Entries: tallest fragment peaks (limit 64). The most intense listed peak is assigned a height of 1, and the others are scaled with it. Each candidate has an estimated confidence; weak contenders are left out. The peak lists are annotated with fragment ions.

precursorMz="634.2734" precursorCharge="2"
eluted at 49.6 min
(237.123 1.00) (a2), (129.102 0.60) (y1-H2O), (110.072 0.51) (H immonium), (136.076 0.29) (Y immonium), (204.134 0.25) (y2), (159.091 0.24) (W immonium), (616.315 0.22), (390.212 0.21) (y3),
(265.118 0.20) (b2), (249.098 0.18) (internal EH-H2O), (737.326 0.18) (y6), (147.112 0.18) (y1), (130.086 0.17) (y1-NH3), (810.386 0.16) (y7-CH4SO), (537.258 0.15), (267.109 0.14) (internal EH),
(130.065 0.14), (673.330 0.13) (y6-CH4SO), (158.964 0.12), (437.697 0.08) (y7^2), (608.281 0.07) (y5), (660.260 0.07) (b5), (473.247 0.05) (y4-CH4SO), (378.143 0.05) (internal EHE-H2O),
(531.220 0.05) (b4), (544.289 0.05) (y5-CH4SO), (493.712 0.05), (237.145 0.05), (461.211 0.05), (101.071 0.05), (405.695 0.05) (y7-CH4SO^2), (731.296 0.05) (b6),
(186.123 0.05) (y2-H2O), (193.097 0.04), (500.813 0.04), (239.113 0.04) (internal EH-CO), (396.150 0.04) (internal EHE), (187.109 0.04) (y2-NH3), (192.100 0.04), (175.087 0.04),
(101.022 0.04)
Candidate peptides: {"TYEHEAM(+15.99)WGK": 0.99}
PTMs: oxidation on M7; Theoretical neutral mass: 1266.5339 Da; Mass error: -1.3 ppm; Intensity explained: 83%; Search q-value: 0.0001; Organism: Homo sapiens; Neutral mass: 1266.532 Da

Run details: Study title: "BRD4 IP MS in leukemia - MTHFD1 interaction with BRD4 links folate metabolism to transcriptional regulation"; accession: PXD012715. Source species: Homo sapiens. Conditions of this sample: strain: MV4-11; material: nuclear extract of leukemia cells; treatment: anti-BRD4 pull-down; extract: BRD4 immunopurification, on-bead digest. Digestion enzyme: trypsin. Instrument: Q Exactive, HCD.